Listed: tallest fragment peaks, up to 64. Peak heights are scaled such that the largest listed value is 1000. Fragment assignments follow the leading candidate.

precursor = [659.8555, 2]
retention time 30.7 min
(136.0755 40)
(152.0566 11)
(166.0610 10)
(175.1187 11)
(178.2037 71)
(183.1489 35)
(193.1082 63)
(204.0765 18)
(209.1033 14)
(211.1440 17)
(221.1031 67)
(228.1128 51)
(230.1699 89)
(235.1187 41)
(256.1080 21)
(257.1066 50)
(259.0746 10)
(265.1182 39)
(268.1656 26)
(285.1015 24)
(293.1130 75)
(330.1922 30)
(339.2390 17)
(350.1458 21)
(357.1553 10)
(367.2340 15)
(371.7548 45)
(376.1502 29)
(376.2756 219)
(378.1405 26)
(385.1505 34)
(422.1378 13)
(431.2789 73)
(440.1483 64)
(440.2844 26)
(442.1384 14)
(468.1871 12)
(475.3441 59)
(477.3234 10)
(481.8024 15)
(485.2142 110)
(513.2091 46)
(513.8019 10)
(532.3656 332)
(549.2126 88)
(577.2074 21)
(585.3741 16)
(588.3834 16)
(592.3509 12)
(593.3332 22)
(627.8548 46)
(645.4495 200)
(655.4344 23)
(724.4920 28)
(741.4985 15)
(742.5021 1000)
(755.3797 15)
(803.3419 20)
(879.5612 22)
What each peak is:
* 376.2756 = y1
* 475.3441 = y2
* 532.3656 = y3
* 645.4495 = y4
* 742.5021 = y5
* 371.7548 = y5++
* 879.5612 = y6
* 440.2844 = y6++
* 513.8019 = y7++
* 293.1130 = b2
* 440.1483 = b3
* 577.2074 = b4
* 481.8024 = y7-CH4SO++
* 376.1502 = b3-CH4SO
* 422.1378 = b3-H2O
* 513.2091 = b4-CH4SO
* 265.1182 = a2
* 549.2126 = a4
* 627.8548 = p-CH4SO++
* 183.1489 = internal-PL-CO
* 211.1440 = internal-PL
* 235.1187 = internal-HP
* 257.1066 = internal-M(ox)H-CO
* 268.1656 = internal-PLG
* 285.1015 = internal-M(ox)H
* 367.2340 = internal-PLGV
* 136.0755 = Imm-Y
* 230.1699 = intact tag
Leading candidate: YEM(ox)HPLGVK(tmt), secure
PTMs: oxidation on M3 and a TMT 6/10/11-plex tag on K9
Formula: C57[13C]4H96N13[15N]O16S
Precursor error: +0.8 ppm
Bonds covered: 7 of 8
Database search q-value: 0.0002
Protein: D-beta-hydroxybutyrate dehydrogenase, mitochondrial (Bdh1, Q80XN0)
Organism: Mus musculus
Precursor neutral mass: 1317.696 Da
Order not fixed by the main ion series: Y1-E2

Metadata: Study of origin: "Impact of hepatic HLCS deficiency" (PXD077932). The specimen is from Mus musculus. Recorded for this sample: run type: fraction series; material: liver; genotype: Hlcs floxed; time: 24 h fasted; tmt mix: eGFP-injected control and iCre-injected Hlcs liver knockout; fraction: 19. Protein cleavage by trypsin. Instrument: Orbitrap Fusion Lumos; fragmentation: HCD.